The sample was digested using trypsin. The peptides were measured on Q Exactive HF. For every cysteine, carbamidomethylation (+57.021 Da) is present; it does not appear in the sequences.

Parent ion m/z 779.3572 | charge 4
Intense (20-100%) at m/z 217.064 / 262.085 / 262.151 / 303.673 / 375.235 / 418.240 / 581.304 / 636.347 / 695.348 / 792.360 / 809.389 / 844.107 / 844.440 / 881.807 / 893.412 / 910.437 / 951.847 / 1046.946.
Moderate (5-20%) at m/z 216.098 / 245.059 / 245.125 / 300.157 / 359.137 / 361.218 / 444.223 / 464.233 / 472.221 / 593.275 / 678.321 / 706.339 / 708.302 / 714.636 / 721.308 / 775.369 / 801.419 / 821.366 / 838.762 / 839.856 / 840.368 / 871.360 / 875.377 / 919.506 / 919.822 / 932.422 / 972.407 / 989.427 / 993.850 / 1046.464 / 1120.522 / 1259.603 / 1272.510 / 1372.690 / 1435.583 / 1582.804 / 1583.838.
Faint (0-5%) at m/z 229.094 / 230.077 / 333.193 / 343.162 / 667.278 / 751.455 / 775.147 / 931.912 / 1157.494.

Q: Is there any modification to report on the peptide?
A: Nope.

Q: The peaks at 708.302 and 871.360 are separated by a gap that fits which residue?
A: The residue matching the gap of 163.058 is tyrosine (Y), residue mass 163.063.

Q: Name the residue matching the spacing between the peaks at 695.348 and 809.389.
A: The step is 114.041; asparagine (N) has residue mass 114.043 and matches it.

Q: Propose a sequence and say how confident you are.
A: GFKMEDYTGQDYKDAIDNLTNNYGVSR - confident

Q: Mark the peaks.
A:
262.151: y2
361.218: y3
418.240: y4
581.304: y5
695.348: y6
809.389: y7
910.437: y8
333.193: b3
464.233: b4
593.275: b5
708.302: b6
871.360: b7
972.407: b8
1157.494: b10
1272.510: b11
1435.583: b12
839.856: b14++
875.377: b15++
931.912: b16++
989.427: b17++
1046.464: b18++
245.125: y2-NH3
678.321: y6-NH3
792.360: y7-NH3
893.412: y8-NH3
1120.522: y10-NH3
216.098: internal-TN
229.094: internal-NN
230.077: internal-DN
300.157: internal-DAI
343.162: internal-IDN

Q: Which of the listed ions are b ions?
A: b3, b4, b5, b6, b7, b8, b10, b11, b12, b14, b15, b16, b17 and b18.